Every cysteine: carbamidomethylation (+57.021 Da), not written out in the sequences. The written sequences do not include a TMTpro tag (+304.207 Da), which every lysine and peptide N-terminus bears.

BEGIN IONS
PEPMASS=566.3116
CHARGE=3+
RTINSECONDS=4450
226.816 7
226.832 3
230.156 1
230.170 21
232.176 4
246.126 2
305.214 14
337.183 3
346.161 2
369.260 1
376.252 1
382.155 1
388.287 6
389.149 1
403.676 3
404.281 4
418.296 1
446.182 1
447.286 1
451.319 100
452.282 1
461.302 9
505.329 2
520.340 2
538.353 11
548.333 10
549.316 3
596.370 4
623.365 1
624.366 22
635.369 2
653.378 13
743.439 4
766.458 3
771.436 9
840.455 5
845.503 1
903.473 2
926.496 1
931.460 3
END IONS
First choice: VGYFCLDSK [99%]
Elemental formula: C65[13C]14H123N13[15N]4O21S
Calculated monoisotopic mass: 1695.9151 Da
Error: -1.3 ppm
Matched intensity: 71%
Bonds covered: 8 of 8
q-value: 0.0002
Protein's organism: Bdellovibrio bacteriovorus
Order taken from the database: none
Interpreted peaks: 305.214 [cleaved tag], 389.149 [int(CLD)], 404.281 [b1], 451.319 [y1], 461.302 [b2], 520.340 [y2-H2O], 538.353 [y2], 596.370 [a3], 624.366 [b3], 635.369 [y3-H2O], 653.378 [y3], 743.439 [a4], 766.458 [y4], 771.436 [b4], 903.473 [a5], 926.496 [y5], 931.460 [b5]

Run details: The biological material was derived from Bdellovibrio bacteriovorus HD100. Digestion protease: trypsin. Instrument: Orbitrap Fusion Lumos.